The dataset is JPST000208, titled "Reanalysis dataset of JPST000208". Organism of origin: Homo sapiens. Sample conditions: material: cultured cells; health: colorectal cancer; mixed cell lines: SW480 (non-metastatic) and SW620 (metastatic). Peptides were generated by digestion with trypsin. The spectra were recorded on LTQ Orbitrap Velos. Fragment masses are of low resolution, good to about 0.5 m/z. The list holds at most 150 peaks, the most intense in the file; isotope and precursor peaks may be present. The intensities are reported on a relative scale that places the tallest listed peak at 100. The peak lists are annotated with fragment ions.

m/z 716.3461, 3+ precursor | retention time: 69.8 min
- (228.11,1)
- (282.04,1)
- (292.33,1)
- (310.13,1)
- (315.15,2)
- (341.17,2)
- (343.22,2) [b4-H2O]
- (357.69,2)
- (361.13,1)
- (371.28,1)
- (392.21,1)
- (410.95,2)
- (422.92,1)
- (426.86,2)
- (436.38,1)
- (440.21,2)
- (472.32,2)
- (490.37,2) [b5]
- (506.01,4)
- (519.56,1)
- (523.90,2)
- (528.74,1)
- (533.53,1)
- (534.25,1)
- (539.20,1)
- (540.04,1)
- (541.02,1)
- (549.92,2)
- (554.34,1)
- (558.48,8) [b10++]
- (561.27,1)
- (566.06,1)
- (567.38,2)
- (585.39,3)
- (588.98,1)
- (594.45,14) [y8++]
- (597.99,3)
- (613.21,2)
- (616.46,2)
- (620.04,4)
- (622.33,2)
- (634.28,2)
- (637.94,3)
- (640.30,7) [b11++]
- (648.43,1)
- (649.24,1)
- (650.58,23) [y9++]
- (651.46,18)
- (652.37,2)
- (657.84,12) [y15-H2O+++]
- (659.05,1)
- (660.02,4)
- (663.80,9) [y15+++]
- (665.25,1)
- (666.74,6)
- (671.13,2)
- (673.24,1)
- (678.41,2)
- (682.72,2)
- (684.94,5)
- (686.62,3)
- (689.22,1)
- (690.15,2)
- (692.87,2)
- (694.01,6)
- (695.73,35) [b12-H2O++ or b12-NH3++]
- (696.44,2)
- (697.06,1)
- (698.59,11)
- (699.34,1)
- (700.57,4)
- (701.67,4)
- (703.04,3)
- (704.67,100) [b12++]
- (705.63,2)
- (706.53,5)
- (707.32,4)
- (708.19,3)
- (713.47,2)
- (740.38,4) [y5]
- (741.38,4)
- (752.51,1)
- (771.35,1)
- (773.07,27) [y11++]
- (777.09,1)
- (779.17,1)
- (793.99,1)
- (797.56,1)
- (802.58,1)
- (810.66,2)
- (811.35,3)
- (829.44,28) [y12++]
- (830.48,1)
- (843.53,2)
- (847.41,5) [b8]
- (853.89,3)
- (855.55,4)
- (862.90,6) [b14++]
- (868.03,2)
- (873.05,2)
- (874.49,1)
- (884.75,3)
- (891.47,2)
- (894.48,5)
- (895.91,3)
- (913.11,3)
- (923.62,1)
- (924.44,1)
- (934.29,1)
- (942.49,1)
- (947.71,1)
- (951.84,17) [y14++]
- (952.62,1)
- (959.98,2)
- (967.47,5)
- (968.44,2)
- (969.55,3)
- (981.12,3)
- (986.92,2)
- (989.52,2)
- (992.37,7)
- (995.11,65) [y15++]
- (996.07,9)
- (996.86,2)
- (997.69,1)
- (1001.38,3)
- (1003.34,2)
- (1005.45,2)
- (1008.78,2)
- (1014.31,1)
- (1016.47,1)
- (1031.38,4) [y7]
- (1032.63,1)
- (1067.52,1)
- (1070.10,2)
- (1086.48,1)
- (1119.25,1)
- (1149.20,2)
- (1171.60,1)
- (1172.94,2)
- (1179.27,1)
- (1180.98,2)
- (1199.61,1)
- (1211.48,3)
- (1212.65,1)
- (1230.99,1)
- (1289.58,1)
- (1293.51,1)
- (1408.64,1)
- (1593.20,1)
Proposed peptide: GTSDELEDLRYQWMLYK, probability 99%
PTMs: none; Theoretical neutral mass: 2146.0041 Da; Precursor mass error: +5.8 ppm; Intensity explained: 55%; Bonds covered: 10 of 16; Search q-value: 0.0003; Protein: Nesprin-3 (SYNE3, Q6ZMZ3); Position in protein: 870-886